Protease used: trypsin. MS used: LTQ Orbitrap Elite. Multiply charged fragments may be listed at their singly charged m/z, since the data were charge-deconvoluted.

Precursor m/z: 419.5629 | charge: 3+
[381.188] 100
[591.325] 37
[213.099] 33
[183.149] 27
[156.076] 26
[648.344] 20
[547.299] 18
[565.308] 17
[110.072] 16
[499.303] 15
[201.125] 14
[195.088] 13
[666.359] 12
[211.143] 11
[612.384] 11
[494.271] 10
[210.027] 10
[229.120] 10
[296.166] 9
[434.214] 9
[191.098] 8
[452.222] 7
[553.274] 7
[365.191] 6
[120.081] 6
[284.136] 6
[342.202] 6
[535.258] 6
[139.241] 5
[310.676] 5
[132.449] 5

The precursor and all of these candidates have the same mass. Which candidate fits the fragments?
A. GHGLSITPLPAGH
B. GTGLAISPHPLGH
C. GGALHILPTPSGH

A, namely GHGLSITPLPAGH.

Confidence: 99%
Peak labels: 110.07 immonium H, 156.08 y(1), 183.15 int PL-28, 191.10 y(4)^2, 195.09 b(2), 201.13 int LS, 211.14 int PL, 213.10 y(2), 284.14 y(3), 296.17 y(6)^2, 365.19 b(4), 381.19 y(4), 434.21 b(5)-18, 452.22 b(5), 494.27 y(5), 547.30 b(6)-18, 565.31 b(6), 591.33 y(6), 648.34 b(7)-18, 666.36 b(7)